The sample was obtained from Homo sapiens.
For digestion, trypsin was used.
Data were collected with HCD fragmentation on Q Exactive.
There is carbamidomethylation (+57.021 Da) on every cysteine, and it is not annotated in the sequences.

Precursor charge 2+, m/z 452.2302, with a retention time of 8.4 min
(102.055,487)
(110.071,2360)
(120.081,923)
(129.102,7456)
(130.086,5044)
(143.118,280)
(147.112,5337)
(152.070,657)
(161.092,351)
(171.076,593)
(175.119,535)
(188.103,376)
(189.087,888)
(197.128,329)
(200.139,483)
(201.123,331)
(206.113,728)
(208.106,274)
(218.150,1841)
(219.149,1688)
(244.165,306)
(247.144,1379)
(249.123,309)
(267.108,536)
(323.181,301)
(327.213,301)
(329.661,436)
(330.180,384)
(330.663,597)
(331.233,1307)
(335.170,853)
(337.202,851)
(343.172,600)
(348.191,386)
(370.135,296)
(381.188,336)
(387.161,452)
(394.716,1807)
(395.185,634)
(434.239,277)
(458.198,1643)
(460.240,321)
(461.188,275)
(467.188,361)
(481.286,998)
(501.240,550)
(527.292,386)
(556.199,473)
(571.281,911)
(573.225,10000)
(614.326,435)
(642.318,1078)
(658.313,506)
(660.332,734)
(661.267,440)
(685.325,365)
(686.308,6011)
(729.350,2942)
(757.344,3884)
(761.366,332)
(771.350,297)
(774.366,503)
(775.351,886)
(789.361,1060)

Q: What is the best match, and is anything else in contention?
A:
* KDAQDQAK, probability 85%

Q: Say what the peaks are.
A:
129.102  y1-H2O
130.086  y1-NH3
147.112  y1
200.139  y2-H2O
201.123  y2-NH3
218.150  y2
330.663  y6^2
571.281  y5-H2O
642.318  y6-H2O
658.313  a6
660.332  y6
686.308  b6
729.350  a7
757.344  b7
775.351  y7

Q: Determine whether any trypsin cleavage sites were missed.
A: 1, namely after K1.

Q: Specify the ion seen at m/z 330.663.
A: The ion y6^2 accounts for m/z 330.663: the last 6 residues (AQDQAK), charge 2+.